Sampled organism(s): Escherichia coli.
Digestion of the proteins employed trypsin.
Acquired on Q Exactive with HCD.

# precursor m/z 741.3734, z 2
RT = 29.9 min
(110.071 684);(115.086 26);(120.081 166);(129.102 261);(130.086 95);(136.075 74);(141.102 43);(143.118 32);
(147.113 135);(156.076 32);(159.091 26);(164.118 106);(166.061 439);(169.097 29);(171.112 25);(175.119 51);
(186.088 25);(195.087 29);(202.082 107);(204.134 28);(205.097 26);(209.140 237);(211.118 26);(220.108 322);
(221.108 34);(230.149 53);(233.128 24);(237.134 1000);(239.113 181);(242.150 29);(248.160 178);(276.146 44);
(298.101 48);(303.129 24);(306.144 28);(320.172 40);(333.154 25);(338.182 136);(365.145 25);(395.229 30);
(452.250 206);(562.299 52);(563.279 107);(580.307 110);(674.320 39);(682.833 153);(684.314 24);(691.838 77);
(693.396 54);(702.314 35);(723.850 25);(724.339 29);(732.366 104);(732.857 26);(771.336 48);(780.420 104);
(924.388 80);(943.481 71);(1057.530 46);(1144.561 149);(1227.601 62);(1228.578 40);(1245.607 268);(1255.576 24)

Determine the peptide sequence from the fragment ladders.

The precursor ion (m/z 741.3734, charge 2+) has a neutral mass of 1480.732 Da.

y series read C-terminus first; origin at water plus a proton (19.018):
y1 147.113: +128.095 = K
y2 248.160: +101.047 = T
y3 395.229: +147.069 = F
y4 452.250: +57.021 = G
y5 580.307: +128.057 = Q
y6 693.396: +113.089 = L/I
y7 780.420: +87.024 = S
y8 943.481: +163.061 = Y
y9 1057.530: +114.049 = N
y10 1144.561: +87.031 = S
y11 1245.607: +101.046 = T
MH+ exceeds the last y ion by 236.13, corresponding to a gap that may be H + V (this step gives no order)

b series (read from the N-terminus; start 1.007, a proton):
b2 237.134: +236.127 = a gap that may be H + V (this step gives no order)
b3 338.182: +101.048 = T
b(n) 702.314: +364.132 = a gap, left open

Sequence with mass gaps: <236.127>TSNYSLQGFTK. Read L as L or I.

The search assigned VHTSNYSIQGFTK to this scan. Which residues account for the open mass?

236.127 Da is VH, whose residues add up to 236.127.
Peptide mass: 1480.731 Da (calculated).

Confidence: 99%
Identified fragments:
imm H 110.071
imm F 120.081
y1-H2O 129.102
y1-NH3 130.086
imm Y 136.075
y1 147.113
int QG 186.088
int SN 202.082
int GF 205.097
a2 209.140
int HT-CO 211.118
y2-H2O 230.149
b2 237.134
int HT 239.113
int IQ 242.150
y2 248.160
int TSN 303.129
int GFT 306.144
b3-H2O 320.172
int QGF 333.154
b3 338.182
int SNY 365.145
y3 395.229
y4 452.250
y5-H2O 562.299
y5-NH3 563.279
y5 580.307
a6 674.320
y12-H2O^2+ 682.833
b6-H2O 684.314
y12^2+ 691.838
y6 693.396
b6 702.314
prec-H2O^2+ 732.366
prec-NH3^2+ 732.857
b7-H2O 771.336
y7 780.420
y8 943.481
y9 1057.530
y10 1144.561
y11-H2O 1227.601
y11-NH3 1228.578
y11 1245.607